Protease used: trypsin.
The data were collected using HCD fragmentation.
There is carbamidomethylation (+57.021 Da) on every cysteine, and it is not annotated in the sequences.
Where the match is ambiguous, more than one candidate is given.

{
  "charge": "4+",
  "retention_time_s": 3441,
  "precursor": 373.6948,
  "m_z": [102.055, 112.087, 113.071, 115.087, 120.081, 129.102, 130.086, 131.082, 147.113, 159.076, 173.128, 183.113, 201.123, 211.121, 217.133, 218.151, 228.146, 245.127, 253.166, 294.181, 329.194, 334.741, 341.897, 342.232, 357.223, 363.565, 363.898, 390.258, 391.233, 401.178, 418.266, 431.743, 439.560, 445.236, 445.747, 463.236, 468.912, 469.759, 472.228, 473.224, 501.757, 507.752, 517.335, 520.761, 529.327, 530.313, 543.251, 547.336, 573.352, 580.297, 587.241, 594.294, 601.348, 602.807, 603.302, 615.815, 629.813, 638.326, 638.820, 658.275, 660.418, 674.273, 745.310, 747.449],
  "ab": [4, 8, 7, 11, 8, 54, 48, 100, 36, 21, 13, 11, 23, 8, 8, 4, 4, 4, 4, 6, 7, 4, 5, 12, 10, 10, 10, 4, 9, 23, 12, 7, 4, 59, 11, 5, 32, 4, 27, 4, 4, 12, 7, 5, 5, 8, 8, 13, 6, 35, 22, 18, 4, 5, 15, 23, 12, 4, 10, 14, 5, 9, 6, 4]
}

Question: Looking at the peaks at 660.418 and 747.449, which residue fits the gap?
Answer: gap=87.031; residue=serine (S); residue mass=87.032

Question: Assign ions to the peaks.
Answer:
E immonium	102.055
R-NH3 immonium	112.087
F immonium	120.081
y1-H2O	129.102
y1-NH3	130.086
a2	131.082
y1	147.113
b2	159.076
SI-CO internal	173.128
SI-H2O internal	183.113
SI internal	201.123
PF-CO internal	217.133
AR internal	228.146
PF internal	245.127
y2	294.181
SIR internal	357.223
y3	391.233
RED internal	401.178
y7++	431.743
y11+++	445.236
y12+++	468.912
y4-H2O	529.327
y4-NH3	530.313
y4	547.336
y5	660.418
b7	745.310
y6	747.449

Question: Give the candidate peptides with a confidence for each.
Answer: {"SAAREDDSIRPFK": "99%"}

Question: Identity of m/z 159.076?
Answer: m/z 159.076 is labelled b2, which refers to the first 2 residues (SA), charge 1+.